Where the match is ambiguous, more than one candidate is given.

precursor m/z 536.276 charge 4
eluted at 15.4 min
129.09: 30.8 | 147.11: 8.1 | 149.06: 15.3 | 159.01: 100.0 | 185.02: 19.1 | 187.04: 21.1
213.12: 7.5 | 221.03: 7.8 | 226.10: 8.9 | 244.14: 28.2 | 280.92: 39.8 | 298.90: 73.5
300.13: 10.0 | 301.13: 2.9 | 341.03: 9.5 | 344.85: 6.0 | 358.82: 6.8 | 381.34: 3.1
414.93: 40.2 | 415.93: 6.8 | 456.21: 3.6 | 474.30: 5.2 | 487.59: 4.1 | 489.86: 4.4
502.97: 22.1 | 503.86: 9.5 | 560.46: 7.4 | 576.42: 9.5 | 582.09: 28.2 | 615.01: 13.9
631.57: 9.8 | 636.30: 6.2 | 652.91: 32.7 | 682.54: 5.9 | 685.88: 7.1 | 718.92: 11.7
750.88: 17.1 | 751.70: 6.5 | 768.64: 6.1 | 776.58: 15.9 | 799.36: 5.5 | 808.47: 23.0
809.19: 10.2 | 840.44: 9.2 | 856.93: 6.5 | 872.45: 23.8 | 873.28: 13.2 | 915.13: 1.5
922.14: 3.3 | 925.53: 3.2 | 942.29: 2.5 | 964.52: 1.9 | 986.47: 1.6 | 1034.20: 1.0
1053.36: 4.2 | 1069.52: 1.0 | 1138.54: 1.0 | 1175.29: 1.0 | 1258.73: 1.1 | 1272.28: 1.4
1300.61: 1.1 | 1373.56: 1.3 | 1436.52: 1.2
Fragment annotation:
147.11,y1 +K
244.14,y2 +P
1053.36,y8
636.30,y10^2 +AM[Oxidation]
750.88,y12^2 +TQ
808.47,y13^2 +D
922.14,y15^2 +VK
615.01,y15^3
652.91,y16^3 +L
685.88,y17^3 +V
187.04,b2 +SV
942.29,b9
129.09,y1-H2O
226.10,y2-H2O
159.01,a2
582.09,y14^3 or b15-H2O^3
872.45,y14^2 or b15-H2O^2
Peptide candidates:
* SVLVKDTQAM[Oxidation]KEMHFHPK: 50%
* SVLVKDTQAMKEM[Oxidation]HFHPK: 50%
The site of the modification is ambiguous.
Measured neutral mass: 2141.075 Da

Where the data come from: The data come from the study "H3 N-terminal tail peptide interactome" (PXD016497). Sample organism: Xenopus laevis. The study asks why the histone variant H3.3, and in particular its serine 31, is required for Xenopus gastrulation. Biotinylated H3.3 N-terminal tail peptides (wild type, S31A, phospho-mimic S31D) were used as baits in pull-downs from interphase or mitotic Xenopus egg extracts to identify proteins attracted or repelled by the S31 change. Sample details: material: egg extract; extract: biotinylated H3.3 N-terminal tail peptide pull-down, streptavidin beads. Peptides were produced with trypsin as the protease. Instrument: Orbitrap Fusion, HCD. MS2 resolution: low (0.5 m/z tolerance).